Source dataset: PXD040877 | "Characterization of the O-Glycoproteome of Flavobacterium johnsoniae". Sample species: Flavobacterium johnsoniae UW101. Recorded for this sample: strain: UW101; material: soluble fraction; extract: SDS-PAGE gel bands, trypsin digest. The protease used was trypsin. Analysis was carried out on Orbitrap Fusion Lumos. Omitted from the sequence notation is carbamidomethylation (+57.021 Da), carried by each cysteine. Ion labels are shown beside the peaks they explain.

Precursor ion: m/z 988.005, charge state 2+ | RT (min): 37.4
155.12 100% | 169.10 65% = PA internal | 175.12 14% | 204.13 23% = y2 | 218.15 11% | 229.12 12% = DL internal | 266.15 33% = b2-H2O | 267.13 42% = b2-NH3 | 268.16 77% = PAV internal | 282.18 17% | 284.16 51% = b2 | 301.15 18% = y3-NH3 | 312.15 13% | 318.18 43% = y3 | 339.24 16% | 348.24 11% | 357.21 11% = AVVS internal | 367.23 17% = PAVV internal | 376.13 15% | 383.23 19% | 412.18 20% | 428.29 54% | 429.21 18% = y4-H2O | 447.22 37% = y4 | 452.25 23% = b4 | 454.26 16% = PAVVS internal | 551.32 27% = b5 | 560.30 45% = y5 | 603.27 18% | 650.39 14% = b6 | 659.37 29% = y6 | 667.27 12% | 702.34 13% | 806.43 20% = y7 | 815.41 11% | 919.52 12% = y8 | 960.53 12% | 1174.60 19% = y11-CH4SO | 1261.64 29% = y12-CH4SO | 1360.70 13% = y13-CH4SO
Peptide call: (+26)-EKPAVVSGM(ox)DLFVIENGK
Chance of being right: 0.85
Modified residues: an acetaldehyde adduct on the N-terminus and oxidation on M9; Bond coverage: 11 of 17; From protein: Glyoxalase/bleomycin resistance protein/dioxygenase (Fjoh_3191, A5FF04); Precursor neutral mass: 1973.995 Da